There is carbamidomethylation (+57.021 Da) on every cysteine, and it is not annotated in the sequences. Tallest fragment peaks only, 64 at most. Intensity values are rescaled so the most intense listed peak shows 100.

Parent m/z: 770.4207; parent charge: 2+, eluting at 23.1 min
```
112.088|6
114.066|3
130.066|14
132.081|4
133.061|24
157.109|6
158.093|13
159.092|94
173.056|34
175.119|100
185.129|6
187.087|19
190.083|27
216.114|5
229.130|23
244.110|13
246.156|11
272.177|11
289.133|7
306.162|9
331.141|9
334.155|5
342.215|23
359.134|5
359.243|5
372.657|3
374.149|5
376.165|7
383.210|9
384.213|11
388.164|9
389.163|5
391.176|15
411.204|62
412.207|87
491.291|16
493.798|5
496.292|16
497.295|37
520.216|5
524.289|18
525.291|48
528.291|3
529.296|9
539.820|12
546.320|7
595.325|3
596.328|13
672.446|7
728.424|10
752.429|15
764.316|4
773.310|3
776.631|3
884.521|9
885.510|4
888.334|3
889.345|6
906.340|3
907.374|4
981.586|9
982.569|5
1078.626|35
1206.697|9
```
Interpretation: WFGAPPPDLTLVAR, secure, 98%
Modified residues: none
Molecular formula: C74H110N18O18
Theoretical neutral mass: 1538.8245 Da
Precursor mass error: +1.5 ppm
Backbone bonds with an ion: 8 of 13
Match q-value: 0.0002
From protein: Ubiquinol--cytochrome c reductase, cytochrome c1 (VC_0575, Q9KUE6)
Location: 102-115
Organism: Vibrio cholerae
Measured neutral mass: 1538.827 Da
Residues the ladder does not order: W1-F2, P7-D8, L9-V12
Ion assignments: y1 at 175.119; W immonium at 159.092; y10 at 1078.626; y2-NH3 at 229.130; y9²⁺ at 491.291; b3 at 391.176; y1-NH3 at 158.093; y10²⁺ at 539.820; y2 at 246.156; y9 at 981.586; y8 at 884.521; a2 at 306.162; y12 at 1206.697; y6 at 672.446; y1-H2O at 157.109; R-NH3 immonium at 112.088; b2 at 334.155; y12-NH3²⁺ at 595.325

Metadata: The sample is from Vibrio cholerae O1 biovar El Tor str. N16961. Experimental condition: strain: N16961; material: membrane fraction; fraction: gel band 10. Proteins were subjected to digestion with trypsin. Analysis was carried out on Orbitrap Fusion Lumos.